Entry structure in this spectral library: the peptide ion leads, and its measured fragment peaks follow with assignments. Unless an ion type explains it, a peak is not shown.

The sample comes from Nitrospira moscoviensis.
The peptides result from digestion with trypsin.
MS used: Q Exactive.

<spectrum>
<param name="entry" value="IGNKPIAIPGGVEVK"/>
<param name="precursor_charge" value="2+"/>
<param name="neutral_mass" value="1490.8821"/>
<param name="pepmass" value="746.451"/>
<mz>129.1027 130.0867 147.1133 155.0819 157.0979 171.1133 183.1501 211.1448 212.1035 243.1456 246.1815 257.1613 282.1824 285.1564 300.1675 311.1722 357.2157 375.2276 396.2242 413.2519 440.2147 493.2769 510.3033 531.3134 539.2845 588.3303 623.3852 667.3750 685.3903 694.4222 798.4736 807.5114 869.5103 982.5850 1079.6478</mz>
<intensity>88 11 17 3 3 13 9 5 6 25 13 2 24 19 12 11 6 6 13 7 25 4 3 3 16 5 3 5 100 5 10 15 11 5 43</intensity>
<ann>"y1-H2O" "y1-NH3" "y1" "internal PG" "internal GV" "b2" "internal PI-CO" "internal PI" "internal PGG" "internal NK" "y2" "a3" "internal PIA" "b3" "internal GNK" "internal PGGV" "y3-H2O" "y3" "b4-NH3" "b4" "internal PGGVE" "b5-NH3" "b5" "y5" "internal PGGVEV" "y6" "b6" "y7-H2O" "y7" "b7" "y8" "b8" "y9" "y10" "y11"</ann>
</spectrum>
Posterior probability: 99%

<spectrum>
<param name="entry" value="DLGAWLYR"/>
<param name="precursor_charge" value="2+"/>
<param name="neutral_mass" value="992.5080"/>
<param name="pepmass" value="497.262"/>
<mz>86.0972 88.0400 136.0759 143.1181 158.0933 159.0919 171.1131 175.1193 201.1237 229.1185 286.1407 315.1454 321.1563 338.1813 428.2280 434.2387 451.2679 637.3437 708.3792 765.4058</mz>
<intensity>67 5 7 14 3 14 6 18 100 17 15 8 5 6 3 3 8 13 5 30</intensity>
<ann>"immonium L/I" "a1" "immonium Y" "internal LG-CO" "y1-NH3" "immonium W" "internal LG" "y1" "a2" "b2" "b3" "internal GAW" "y2-NH3" "y2" "internal LGAW" "y3-NH3" "y3" "y4" "y5" "y6"</ann>
</spectrum>
Posterior probability: 99%

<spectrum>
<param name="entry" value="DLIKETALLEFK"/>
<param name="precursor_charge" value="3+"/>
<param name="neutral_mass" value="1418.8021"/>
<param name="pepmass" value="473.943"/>
<mz>120.0813 129.1027 130.0868 147.1129 199.1814 201.1238 215.1405 227.1760 229.1185 242.1869 243.1340 276.1714 294.1811 359.1918 371.2294 405.2138 423.2262 430.2305 536.3098 599.3419 649.3922 700.3892 771.4204</mz>
<intensity>35 93 17 28 13 100 7 10 24 8 14 6 63 5 5 31 16 14 30 6 14 4 8</intensity>
<ann>"immonium F" "y1-H2O" "y1-NH3" "y1" "internal LI-CO" "a2" "internal LE-CO" "internal LI" "b2" "internal IK" "internal LE" "y2-H2O" "y2" "internal KET" "internal IKE" "y3-H2O" "y3" "internal KETA" "y4" "b5" "y5" "b6" "b7"</ann>
</spectrum>
Posterior probability: 99%

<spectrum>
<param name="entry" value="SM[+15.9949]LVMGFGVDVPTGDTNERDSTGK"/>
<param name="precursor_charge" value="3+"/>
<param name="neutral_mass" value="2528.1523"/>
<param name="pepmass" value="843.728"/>
<mz>177.1029 185.1655 187.1085 204.1350 205.0983 213.1600 235.0752 262.1190 272.1246 284.1617 320.1646 330.1477 336.1392 348.1594 361.1876 392.2152 419.1923 447.2303 590.2640 663.3439 689.3174 738.8508 796.3612 874.4053 976.4525 1007.4776 1041.9803 1179.5264 1280.5750 1359.6177 1360.6107 1377.6278 1476.7003 1591.7306</mz>
<intensity>4 5 5 5 5 4 100 8 20 9 5 5 4 70 6 7 7 15 4 6 27 8 4 4 4 17 4 9 7 9 12 95 10 11</intensity>
<ann>"internal GF-CO" "internal LV-CO" "y2-NH3" "y2" "internal GF" "internal LV" "b2" "internal GFG" "internal GVD" "b3-CH4SO" "a3" "b3-H2O" "internal MGF" "b3" "internal GFGV" "y4" "internal FGVD" "b4" "y11^2" "y6" "y13^2" "y14^2" "y15^2" "y17^2" "y19^2" "y9" "y20^2" "y11" "y12" "y13-H2O" "y13-NH3" "y13" "y14" "y15"</ann>
</spectrum>
Posterior probability: 99%

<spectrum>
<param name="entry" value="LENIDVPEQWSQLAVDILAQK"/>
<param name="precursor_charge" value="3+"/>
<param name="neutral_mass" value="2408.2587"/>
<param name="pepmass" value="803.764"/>
<mz>185.1291 187.1086 199.1085 200.1030 200.1399 201.1237 215.1040 215.1395 216.0981 227.1031 228.1345 229.1188 243.1342 244.0933 257.1612 258.1447 275.1719 286.1394 328.1879 329.1830 339.1670 342.2038 343.1622 346.2093 355.1618 357.1776 399.2258 413.2369 459.2938 470.2634 472.2034 541.2401 572.3773 585.2881 628.2718 667.3308 684.3579 687.4048 756.3289 786.4728 857.5114 970.5936 1081.6278 1098.6615 1185.6868</mz>
<intensity>12 10 16 13 29 13 16 31 20 44 27 16 47 16 16 30 21 17 23 18 11 16 33 59 100 67 21 12 41 15 10 23 33 26 15 22 32 39 13 38 69 35 9 10 25</intensity>
<ann>"internal LA" "internal DV-CO" "internal PE-CO" "internal AQ" "internal NI-CO" "internal ID-CO" "internal DV" "a2" "internal SQ" "internal PE" "internal NI" "internal ID" "b2" "internal EN" "y2-H2O" "y2-NH3" "y2" "internal AVD" "internal IDV" "a3" "b3-H2O" "internal DIL" "internal NID" "y3" "internal PEQ" "b3" "internal LAVD" "internal DILA" "y4" "b4" "internal ENID" "internal PEQW" "y5" "b5" "internal PEQWS" "b6-NH3" "b6" "y6" "internal PEQWSQ" "y7" "y8" "y9" "y10-NH3" "y10" "y11"</ann>
</spectrum>
Posterior probability: 99%

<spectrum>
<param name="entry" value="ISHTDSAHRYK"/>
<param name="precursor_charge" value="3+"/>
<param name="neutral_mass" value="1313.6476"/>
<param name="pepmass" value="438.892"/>
<mz>110.0719 112.0878 129.1027 130.0869 136.0764 147.1135 173.1290 201.1238 302.1700 326.1476 338.1829 381.2084 401.1951 466.2771 489.2425 603.3345 674.3721 761.3983 849.3785 876.4251 960.4415 977.4780</mz>
<intensity>100 4 39 7 9 9 14 8 6 7 6 8 5 9 8 16 5 15 6 12 5 18</intensity>
<ann>"immonium H" "immonium R-NH3" "y1-H2O" "y1-NH3" "immonium Y" "y1" "a2" "b2" "y4^2" "internal SHT" "b3" "y6^2" "y10^3" "y3" "y8^2" "y4" "y5" "y6" "b8" "y7" "y8-NH3" "y8"</ann>
</spectrum>
Posterior probability: 99%